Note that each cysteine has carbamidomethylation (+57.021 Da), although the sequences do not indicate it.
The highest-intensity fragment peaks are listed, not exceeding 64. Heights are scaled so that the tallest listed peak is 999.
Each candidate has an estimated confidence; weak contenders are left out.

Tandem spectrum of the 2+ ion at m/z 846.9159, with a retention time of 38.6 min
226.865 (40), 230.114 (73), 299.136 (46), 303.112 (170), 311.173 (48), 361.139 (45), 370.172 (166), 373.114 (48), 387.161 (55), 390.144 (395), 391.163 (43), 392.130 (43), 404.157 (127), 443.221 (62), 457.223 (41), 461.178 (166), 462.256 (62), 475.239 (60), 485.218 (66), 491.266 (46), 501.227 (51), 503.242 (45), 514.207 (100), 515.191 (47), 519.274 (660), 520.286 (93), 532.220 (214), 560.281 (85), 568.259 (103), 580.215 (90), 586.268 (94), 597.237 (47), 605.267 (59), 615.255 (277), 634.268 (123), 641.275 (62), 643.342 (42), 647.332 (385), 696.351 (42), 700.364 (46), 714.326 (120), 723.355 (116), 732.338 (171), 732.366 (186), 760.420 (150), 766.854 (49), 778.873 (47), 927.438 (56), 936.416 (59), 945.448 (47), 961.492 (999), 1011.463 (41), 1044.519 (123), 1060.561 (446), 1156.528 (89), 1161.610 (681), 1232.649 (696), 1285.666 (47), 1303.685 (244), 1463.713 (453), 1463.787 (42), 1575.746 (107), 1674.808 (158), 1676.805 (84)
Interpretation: TQCAATVNSLQGSIDK, 99%
Modified residues: only the fixed ones | Chemical formula: C68H117N21O27S | Explained intensity: 74% | Bond coverage: 10 of 15 | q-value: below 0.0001 | Order not fixed by the main ion series: T1-Q2, N8-S9, S13-K16
Peak annotations: 230.114 = b2 | 303.112 = internal-CAA | 373.114 = b3-NH3 | 390.144 = b3 | 404.157 = internal-CAAT | 461.178 = b4 | 462.256 = y4 | 514.207 = b5-H2O | 515.191 = b5-NH3 | 519.274 = y5 | 532.220 = b5 | 615.255 = b6-H2O | 643.342 = y13-H2O(2+) | 647.332 = y6 | 714.326 = b7-H2O | 723.355 = y14-H2O(2+) | 732.338 = b7 | 732.366 = y14(2+) | 760.420 = y7 | 961.492 = y9 | 1060.561 = y10 | 1156.528 = b11-H2O | 1161.610 = y11 | 1232.649 = y12 | 1285.666 = y13-H2O | 1303.685 = y13 | 1463.713 = y14

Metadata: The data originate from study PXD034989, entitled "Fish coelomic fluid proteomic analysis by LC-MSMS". enzyme=trypsin. The peptides were measured on timsTOF Pro.